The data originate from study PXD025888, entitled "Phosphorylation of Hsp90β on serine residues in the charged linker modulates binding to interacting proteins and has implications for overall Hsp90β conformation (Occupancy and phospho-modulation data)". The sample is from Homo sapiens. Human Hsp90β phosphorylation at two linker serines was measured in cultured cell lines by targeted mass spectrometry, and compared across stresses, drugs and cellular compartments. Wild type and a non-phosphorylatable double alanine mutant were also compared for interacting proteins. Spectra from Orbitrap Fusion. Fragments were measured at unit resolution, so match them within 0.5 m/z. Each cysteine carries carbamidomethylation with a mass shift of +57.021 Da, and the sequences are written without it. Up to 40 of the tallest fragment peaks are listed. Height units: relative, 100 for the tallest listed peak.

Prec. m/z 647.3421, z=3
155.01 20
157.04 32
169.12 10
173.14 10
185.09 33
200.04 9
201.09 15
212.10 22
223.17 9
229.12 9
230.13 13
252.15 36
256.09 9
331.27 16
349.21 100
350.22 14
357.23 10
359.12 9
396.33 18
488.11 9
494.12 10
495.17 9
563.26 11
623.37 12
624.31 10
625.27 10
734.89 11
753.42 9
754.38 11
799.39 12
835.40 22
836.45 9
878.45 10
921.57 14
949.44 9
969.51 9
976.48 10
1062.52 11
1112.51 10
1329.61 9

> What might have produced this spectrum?
  SPAGSIVHELNPNFQPPK[Label:13C(6)15N(2)]	99%

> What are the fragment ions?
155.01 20 y(1)+
157.04 32 a(2)+
169.12 10 n/a
173.14 10 n/a
185.09 33 b(2)+
200.04 9 n/a
201.09 15 n/a
212.10 22 n/a
223.17 9 n/a
229.12 9 n/a
230.13 13 n/a
252.15 36 y(2)+
256.09 9 b(3)+
331.27 16 y(3)-H2O+
349.21 100 y(3)+
350.22 14 y(3)+ isotope
357.23 10 n/a
359.12 9 n/a
396.33 18 n/a
488.11 9 n/a
494.12 10 n/a
495.17 9 n/a
563.26 11 n/a
623.37 12 n/a
624.31 10 y(5)+
625.27 10 n/a
734.89 11 n/a
753.42 9 n/a
754.38 11 n/a
799.39 12 n/a
835.40 22 y(7)+
836.45 9 y(7)+ isotope
878.45 10 b(9)+ or y(16)++
921.57 14 n/a
949.44 9 y(8)+
969.51 9 n/a
976.48 10 n/a
1062.52 11 y(9)+
1112.51 10 n/a
1329.61 9 n/a

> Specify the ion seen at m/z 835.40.
Ion: y(7)+. m/z: 835.40. Corresponds to the last 7 residues (PNFQPPK), charge 1+.

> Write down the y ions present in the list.
y1, y2, y3, y5, y7, y8 and y9.

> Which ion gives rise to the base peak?
m/z: 349.21 | Ion: y(3)+ | Description: the last 3 residues (PPK), charge 1+